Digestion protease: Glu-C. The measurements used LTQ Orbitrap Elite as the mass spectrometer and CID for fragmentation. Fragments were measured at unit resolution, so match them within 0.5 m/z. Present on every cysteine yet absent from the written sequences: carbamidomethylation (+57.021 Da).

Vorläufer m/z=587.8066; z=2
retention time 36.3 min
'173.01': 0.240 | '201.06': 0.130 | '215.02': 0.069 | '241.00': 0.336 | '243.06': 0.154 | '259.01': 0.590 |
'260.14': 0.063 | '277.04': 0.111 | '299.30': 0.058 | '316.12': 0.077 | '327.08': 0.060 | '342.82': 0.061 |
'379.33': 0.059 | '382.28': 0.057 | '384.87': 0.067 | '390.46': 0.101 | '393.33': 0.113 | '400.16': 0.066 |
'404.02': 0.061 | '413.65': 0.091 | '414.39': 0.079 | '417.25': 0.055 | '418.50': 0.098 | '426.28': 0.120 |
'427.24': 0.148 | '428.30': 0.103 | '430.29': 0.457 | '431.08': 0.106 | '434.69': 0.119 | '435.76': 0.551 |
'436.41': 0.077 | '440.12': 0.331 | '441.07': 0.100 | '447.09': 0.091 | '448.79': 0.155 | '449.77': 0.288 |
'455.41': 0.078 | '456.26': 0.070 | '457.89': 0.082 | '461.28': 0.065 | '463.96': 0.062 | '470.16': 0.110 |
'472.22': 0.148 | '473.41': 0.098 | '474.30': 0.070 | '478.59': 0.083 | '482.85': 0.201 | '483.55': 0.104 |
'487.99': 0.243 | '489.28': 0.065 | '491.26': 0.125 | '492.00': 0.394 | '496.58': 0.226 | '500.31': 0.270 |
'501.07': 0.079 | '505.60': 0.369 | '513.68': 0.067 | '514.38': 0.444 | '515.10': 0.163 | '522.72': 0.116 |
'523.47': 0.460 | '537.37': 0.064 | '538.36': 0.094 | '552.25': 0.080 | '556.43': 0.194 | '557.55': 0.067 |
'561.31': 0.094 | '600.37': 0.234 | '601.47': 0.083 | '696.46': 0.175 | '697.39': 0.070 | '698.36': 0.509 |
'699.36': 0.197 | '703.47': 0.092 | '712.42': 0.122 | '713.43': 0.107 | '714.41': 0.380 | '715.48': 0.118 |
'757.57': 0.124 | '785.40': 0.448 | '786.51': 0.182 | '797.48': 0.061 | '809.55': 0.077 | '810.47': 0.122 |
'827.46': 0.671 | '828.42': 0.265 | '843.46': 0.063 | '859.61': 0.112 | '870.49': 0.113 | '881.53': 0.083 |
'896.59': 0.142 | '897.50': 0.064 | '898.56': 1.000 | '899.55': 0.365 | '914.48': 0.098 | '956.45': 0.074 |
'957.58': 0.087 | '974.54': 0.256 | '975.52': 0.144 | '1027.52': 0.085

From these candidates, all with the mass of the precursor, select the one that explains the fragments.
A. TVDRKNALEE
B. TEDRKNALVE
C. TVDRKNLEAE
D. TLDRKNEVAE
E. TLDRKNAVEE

A, peptide TVDRKNALEE.

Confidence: almost certain
Ion assignments:
y2+: 277.04
y4+: 461.28
y6+: 703.47
y7+: 859.61
y7++: 430.29
y8+: 974.54
y8++: 487.99
y9++: 537.37
b2+: 201.06
b3+: 316.12
b4+: 472.22
b5+: 600.37
b6+: 714.41
b7+: 785.40
b8+: 898.56
b9+: 1027.52
b9++: 514.38
y8-H2O+: 956.45
b6-H2O+: 696.46
b8-NH3+: 881.53
b5+ iso1: 601.47
b6+ iso1: 715.48
b7+ iso1: 786.51
b8+ iso1: 899.55
y8+ iso1: 975.52